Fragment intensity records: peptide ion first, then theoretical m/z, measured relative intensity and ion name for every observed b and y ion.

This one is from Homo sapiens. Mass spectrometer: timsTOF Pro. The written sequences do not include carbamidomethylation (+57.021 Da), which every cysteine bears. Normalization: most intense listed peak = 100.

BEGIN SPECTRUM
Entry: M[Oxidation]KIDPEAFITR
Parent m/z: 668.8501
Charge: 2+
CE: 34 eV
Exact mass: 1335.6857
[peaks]
504.249 76 = b_4;
601.301 97 = b_5;
607.356 100 = y_5;
833.452 50 = y_7;
948.479 90 = y_8;
1061.563 66 = y_9
END SPECTRUM

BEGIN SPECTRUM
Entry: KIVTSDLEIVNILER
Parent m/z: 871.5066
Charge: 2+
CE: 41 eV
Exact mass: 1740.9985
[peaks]
341.255 70 = b_3;
417.246 39 = y_3;
644.361 89 = b_6;
644.373 79 = y_5;
743.441 41 = y_6;
757.445 75 = b_7;
856.525 80 = y_7;
886.488 38 = b_8;
1212.683 44 = b_11;
1213.679 100 = y_10;
1401.758 28 = y_12
END SPECTRUM

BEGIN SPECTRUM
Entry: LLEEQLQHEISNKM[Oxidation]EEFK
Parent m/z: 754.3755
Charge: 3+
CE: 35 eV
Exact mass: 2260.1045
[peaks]
227.175 37 = b_2;
294.181 30 = y_2;
356.218 42 = b_3;
414.202 35 = y_6^2;
423.224 27 = y_3;
471.223 30 = y_7^2;
485.261 41 = b_4;
514.740 19 = y_8^2;
552.266 27 = y_4;
560.785 25 = b_9^2;
571.282 32 = y_9^2;
613.319 18 = b_5;
635.803 21 = y_10^2;
660.843 27 = b_11^2;
699.302 21 = y_5;
704.332 32 = y_11^2;
726.403 11 = b_6;
768.362 20 = y_12^2;
824.904 19 = y_13^2;
827.397 20 = y_6;
854.462 34 = b_7;
888.933 30 = y_14^2;
919.951 27 = b_15^2;
941.440 5 = y_7;
953.454 22 = y_15^2;
984.473 32 = b_16^2;
991.521 19 = b_8;
1017.975 100 = y_16^2;
1028.472 10 = y_8;
1074.518 31 = y_17^2;
1120.563 17 = b_9;
1141.556 28 = y_9;
1233.647 12 = b_10;
1270.598 5 = y_10;
1407.657 5 = y_11
END SPECTRUM

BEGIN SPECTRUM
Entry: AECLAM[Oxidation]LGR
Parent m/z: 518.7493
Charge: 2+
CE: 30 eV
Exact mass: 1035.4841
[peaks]
201.087 18 = b_2;
232.140 55 = y_2;
345.224 22 = y_3;
361.118 28 = b_3;
492.260 43 = y_4;
545.239 47 = b_5;
563.297 100 = y_5;
676.381 64 = y_6;
836.412 8 = y_7;
965.454 47 = y_8
END SPECTRUM

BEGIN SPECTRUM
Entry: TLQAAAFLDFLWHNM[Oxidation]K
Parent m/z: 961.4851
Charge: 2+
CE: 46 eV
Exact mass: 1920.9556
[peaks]
215.139 50 = b_2;
343.198 39 = b_3;
408.191 51 = y_3;
414.235 48 = b_4;
485.272 100 = b_5;
545.250 48 = y_4;
556.309 38 = b_6;
703.377 20 = b_7;
731.329 49 = y_5;
816.461 30 = b_8;
844.413 32 = y_6;
931.488 26 = b_9;
991.482 34 = y_7;
1106.509 28 = y_8;
1219.593 27 = y_9;
1366.661 30 = y_10;
1437.698 14 = y_11;
1514.779 35 = b_13;
1579.773 16 = y_13
END SPECTRUM

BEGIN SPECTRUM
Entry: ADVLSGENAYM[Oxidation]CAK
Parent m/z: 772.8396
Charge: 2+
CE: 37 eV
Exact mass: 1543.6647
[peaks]
286.140 51 = b_3;
378.181 33 = y_3;
399.224 30 = b_4;
486.256 34 = b_5;
525.216 43 = y_4;
672.320 17 = b_7;
688.279 56 = y_5;
759.316 32 = y_6;
786.363 28 = b_8;
857.400 15 = b_9;
873.359 26 = y_7;
1002.402 27 = y_8;
1059.423 28 = y_9;
1146.455 100 = y_10;
1259.539 18 = y_11
END SPECTRUM

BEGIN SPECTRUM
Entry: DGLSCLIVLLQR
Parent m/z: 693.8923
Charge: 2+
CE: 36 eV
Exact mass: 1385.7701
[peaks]
303.178 75 = y_2;
373.172 94 = b_4;
416.262 75 = y_3;
529.346 38 = y_4;
533.202 64 = b_5;
628.414 89 = y_5;
646.286 11 = b_6;
741.498 64 = y_6;
759.371 20 = b_7;
854.582 53 = y_7;
858.439 47 = b_8;
971.523 46 = b_9;
1014.613 33 = y_8;
1101.645 100 = y_9
END SPECTRUM

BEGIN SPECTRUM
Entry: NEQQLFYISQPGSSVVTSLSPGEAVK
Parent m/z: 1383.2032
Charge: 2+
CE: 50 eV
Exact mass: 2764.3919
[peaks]
317.218 46 = y_3;
372.151 44 = b_3;
500.210 30 = b_4;
503.282 29 = y_5;
600.335 90 = y_6;
613.294 100 = b_5;
687.367 44 = y_7;
760.362 39 = b_6;
887.483 29 = y_9;
923.426 37 = b_7;
988.531 46 = y_10;
1036.510 47 = b_8;
1123.542 19 = b_9;
1251.600 29 = b_10;
1273.700 31 = y_13;
1514.806 35 = y_16
END SPECTRUM

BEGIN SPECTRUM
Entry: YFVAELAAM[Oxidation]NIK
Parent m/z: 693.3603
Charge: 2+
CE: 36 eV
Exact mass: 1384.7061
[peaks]
311.139 56 = b_2;
374.240 29 = y_3;
410.207 48 = b_3;
481.245 64 = b_4;
592.312 13 = y_5;
610.287 67 = b_5;
663.349 100 = y_6;
776.433 38 = y_7;
865.445 83 = b_8;
905.476 92 = y_8;
976.513 81 = y_9;
1075.582 72 = y_10
END SPECTRUM

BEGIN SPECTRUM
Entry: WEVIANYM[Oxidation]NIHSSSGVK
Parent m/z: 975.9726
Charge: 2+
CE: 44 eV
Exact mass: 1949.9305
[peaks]
316.129 100 = b_2;
415.198 54 = b_3;
477.267 85 = y_5;
528.282 87 = b_4;
564.299 72 = y_6;
599.319 63 = b_5;
701.358 40 = y_7;
928.485 29 = y_9;
1075.520 67 = y_10;
1238.583 83 = y_11;
1352.626 15 = y_12
END SPECTRUM